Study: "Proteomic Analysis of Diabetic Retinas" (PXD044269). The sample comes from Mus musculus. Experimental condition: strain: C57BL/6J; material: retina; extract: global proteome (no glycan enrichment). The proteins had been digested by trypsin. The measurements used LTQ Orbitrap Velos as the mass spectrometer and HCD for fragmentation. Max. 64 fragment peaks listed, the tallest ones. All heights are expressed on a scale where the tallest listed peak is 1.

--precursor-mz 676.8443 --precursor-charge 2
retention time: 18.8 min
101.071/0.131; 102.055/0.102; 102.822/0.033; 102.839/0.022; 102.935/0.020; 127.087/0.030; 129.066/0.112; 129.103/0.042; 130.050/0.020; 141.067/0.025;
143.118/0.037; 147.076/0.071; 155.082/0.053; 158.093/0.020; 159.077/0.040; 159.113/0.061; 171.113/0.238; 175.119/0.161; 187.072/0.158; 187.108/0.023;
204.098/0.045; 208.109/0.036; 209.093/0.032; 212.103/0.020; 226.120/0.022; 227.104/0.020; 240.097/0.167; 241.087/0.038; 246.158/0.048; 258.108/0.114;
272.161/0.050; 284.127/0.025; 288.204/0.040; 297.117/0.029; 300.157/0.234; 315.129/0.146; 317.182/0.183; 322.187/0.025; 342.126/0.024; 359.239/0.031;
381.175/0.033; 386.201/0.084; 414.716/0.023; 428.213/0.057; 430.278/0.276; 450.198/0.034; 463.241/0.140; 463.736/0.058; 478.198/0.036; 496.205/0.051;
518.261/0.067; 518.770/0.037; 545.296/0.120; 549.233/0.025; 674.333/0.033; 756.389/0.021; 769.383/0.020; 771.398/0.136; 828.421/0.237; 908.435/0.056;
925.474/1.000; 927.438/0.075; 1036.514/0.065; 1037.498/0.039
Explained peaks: 175.119 [y1 +R] | 246.158 [y2 +A] | 359.239 [y3 +L] | 430.278 [y4 +A] | 771.398 [y7 +PED] | 386.201 [y7++] | 828.421 [y8 +G] | 414.716 [y8++] | 925.474 [y9 +P] | 463.241 [y9++] | 171.113 [b2 +LG] | 300.157 [b3 +E] | 428.213 [b4 +Q] | 158.093 [y1-NH3] | 1036.514 [y10-NH3] | 518.261 [y10-H2O++] | 143.118 [a2] | 272.161 [a3] | 127.087 [internal-PG-CO] | 155.082 [internal-PG] | 159.077 [internal-GE-CO] | 187.072 [internal-GE] | 209.093 [internal-PE-H2O] | 226.120 [internal-QP] | 227.104 [internal-PE] | 240.097 [internal-EQ-H2O] | 258.108 [internal-EQ] | 297.117 [internal-GEQ-H2O] | 315.129 [internal-GEQ] | 381.175 [internal-PGPE] | 496.205 [internal-PGPED] | 101.071 [imm Q] | 102.055 [imm E]
Best candidate: LGEQPGPEDALAR
Conf.: confident
Molecular formula: C57H93N17O21; Calculated mass: 1351.6732 Da; Explained intensity: 74%; Bond coverage: 9 of 12; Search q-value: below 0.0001